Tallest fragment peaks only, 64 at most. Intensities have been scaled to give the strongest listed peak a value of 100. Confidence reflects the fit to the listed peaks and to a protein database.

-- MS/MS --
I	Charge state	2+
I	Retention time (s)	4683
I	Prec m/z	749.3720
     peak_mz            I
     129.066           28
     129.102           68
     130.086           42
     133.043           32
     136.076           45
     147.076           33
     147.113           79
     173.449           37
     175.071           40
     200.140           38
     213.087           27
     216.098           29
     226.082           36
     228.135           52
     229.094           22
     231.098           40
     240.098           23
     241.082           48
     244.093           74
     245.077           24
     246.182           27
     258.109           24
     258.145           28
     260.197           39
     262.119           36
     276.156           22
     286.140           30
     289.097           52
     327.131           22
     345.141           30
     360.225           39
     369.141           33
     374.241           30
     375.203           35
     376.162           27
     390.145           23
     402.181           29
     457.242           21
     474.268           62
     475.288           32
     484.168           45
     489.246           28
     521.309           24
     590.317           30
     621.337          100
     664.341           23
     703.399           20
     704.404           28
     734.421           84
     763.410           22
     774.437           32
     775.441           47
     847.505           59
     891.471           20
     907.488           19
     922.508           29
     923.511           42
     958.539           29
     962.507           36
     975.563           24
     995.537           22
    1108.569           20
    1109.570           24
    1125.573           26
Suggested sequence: SSSTC(+57.02)QLLFNNVK - confident, 99%
PTMs: carbamidomethylation on C5 | Formula: C63H104N18O22S | Theoretical neutral mass: 1496.7293 Da | Matched intensity: 43% | From protein: Rubredoxin (bcd, D5RDA0) | Protein positions: 206-218 | Organism: Fusobacterium nucleatum | Neutral mass: 1496.729 Da | Stretches of unproven order: S3-C5
Identified fragments: 147.113 -> y1+; 246.182 -> y2+; 360.225 -> y3+; 474.268 -> y4+; 621.337 -> y5+; 734.421 -> y6+; 847.505 -> y7+; 975.563 -> y8+; 175.071 -> b2+; 129.102 -> y1-H2O+; 130.086 -> y1-NH3+; 457.242 -> y4-NH3+; 958.539 -> y8-NH3+; 244.093 -> b3-H2O+; 345.141 -> b4-H2O+; 147.076 -> a2+; 375.203 -> LFN internal; 376.162 -> FNN internal; 390.145 -> TC(+57.02)Q internal; 402.181 -> C(+57.02)QL internal; 489.246 -> LFNN internal; 133.043 -> imm(C(cam))

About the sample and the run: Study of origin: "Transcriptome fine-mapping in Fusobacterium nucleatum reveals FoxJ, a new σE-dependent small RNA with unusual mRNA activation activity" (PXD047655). Source organism: Fusobacterium nucleatum subsp. nucleatum ATCC 23726. Experimental condition: strain: ATCC 23726; material: cells; genome: NZ_CP028109.1. Digestion enzyme: trypsin. Instrument: Orbitrap Fusion, HCD.